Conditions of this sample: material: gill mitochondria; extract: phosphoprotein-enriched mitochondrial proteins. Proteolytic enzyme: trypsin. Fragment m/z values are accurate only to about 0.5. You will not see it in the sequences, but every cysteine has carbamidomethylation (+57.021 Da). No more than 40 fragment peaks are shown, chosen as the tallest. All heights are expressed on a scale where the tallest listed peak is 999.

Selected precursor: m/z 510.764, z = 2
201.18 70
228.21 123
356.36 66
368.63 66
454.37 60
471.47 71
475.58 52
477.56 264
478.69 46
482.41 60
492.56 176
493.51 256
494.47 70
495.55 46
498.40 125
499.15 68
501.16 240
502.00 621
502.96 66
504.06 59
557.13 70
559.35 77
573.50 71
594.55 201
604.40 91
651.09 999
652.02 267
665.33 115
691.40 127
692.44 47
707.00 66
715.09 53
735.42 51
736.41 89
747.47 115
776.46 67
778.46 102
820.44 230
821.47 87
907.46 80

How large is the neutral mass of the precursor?
1019.513 Da, from (m/z − 1.00728) × 2.

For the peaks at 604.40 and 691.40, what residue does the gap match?
The spacing of 87.00 matches serine (S), whose residue mass is 87.03.

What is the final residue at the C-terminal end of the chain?
Lysine, i.e. K.

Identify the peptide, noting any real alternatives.
LSESSLEQK (0.99)

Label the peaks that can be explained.
502.00 -> parent-H2O²⁺, 820.44 -> y7, 691.40 -> y6, 604.40 -> y5, 821.47 -> y7 13C, 907.46 -> y8, 201.18 -> b2, 454.37 -> y8²⁺, 692.44 -> y6 13C

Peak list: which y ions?
y5, y6, y7 and y8.

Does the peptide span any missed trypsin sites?
None were missed.

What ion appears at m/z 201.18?
m/z 201.18 corresponds to b2, i.e. the first 2 residues (LS), charge 1+.

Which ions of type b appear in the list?
b2.